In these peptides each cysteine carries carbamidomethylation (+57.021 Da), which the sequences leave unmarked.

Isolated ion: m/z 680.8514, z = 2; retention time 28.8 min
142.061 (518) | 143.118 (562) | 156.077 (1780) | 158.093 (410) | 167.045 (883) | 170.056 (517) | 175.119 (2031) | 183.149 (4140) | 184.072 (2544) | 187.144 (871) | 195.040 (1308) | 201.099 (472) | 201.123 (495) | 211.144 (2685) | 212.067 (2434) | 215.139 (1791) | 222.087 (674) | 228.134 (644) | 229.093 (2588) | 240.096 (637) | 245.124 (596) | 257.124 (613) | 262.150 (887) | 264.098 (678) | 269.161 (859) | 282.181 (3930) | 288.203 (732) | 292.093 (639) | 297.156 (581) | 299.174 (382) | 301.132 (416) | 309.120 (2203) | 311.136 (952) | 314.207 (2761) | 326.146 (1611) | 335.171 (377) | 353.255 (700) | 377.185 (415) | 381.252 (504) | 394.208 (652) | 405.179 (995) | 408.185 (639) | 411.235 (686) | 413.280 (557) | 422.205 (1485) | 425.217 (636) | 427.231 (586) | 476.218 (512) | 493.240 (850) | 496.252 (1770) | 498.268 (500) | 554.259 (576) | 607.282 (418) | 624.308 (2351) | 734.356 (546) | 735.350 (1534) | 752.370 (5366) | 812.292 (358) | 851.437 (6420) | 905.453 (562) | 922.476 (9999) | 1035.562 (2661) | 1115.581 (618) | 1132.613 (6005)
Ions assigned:
158.093: y1-NH3
175.119: y1
183.149: int(PL-CO)
201.099: a2
211.144: int(PL)
212.067: b2-NH3
228.134: int(VQ)
229.093: b2
245.124: y2-NH3
257.124: int(QQ)
262.150: y2
282.181: int(PLA)
299.174: int(AVQ)
309.120: b3-NH3
326.146: b3
381.252: int(PLAV)
408.185: y3-NH3
422.205: b4-NH3
425.217: y3
427.231: int(AVQQ)
493.240: b5-NH3
496.252: y4
607.282: y5-NH3
624.308: y5
734.356: y6-H2O
735.350: y6-NH3
752.370: y6
851.437: y7
905.453: y8-NH3
922.476: y8
1035.562: y9
1115.581: y10-NH3
1132.613: y10
Candidate sequences:
#1 NNPLAVQQAYSR - 0.99
Modifications: none | Molecular formula: C58H93N19O19 | Explained intensity: 72% | Bonds covered: 10 of 11 | Protein match: Trehalase (MMYC01_201791, A0A175WFJ6) | Protein positions: 478-489 | Organism: Madurella mycetomatis | Neutral mass: 1359.688 Da | Order not shown by the fragments: none

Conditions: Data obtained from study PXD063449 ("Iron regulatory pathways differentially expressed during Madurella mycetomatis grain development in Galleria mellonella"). Material from Madurella mycetomatis was analysed. The sample: strain: MM55; material: mycelia; treatment: iron limitation; time: 7 days; medium: iron-deplete yeast nitrogen base with glucose and glutamine, pH 6.5; extract: SDS lysate, FASP tryptic digest. Proteins were digested with trypsin. Fragmentation: HCD; instrument: Q Exactive.